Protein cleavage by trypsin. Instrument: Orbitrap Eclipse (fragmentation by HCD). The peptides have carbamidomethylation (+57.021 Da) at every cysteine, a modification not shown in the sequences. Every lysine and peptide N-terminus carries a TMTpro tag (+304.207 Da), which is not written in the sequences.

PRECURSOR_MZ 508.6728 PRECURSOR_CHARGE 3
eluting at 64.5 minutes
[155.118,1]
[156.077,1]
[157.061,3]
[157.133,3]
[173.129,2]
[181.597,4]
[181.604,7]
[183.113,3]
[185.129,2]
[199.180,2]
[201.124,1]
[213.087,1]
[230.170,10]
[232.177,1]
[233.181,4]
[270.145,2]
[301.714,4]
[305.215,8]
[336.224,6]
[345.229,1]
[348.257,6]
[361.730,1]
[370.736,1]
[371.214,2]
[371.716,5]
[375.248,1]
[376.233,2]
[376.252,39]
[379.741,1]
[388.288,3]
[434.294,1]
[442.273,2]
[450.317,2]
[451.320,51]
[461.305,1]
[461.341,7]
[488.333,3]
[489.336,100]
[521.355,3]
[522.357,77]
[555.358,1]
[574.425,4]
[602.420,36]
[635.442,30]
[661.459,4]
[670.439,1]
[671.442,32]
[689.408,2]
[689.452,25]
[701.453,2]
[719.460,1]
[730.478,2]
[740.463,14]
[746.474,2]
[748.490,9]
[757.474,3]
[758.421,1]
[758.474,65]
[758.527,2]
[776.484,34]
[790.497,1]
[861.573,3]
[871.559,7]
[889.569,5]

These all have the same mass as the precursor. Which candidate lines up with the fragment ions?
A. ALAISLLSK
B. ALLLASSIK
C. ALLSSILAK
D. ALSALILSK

Best fit: C
Matched b and y ions stand at 3 for A, 4 for B, 9 for C and 3 for D.

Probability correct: 0.99
Peak identities:
ion	m/z
y1	451.32
y2	522.36
y3	635.44
b1	376.25
b2	489.34
b3	602.42
b4	689.45
b5	776.48
b6	889.57
y1-NH3	434.29
b4-H2O	671.44
b5-H2O	758.47
b6-H2O	871.56
a1	348.26
a2	461.34
a3	574.43
a4	661.46
a5	748.49
a6	861.57
internal-LA-CO	157.13
internal-LS-CO	173.13
internal-LS-H2O	183.11
internal-LA	185.13
internal-LS	201.12
intact tag	305.22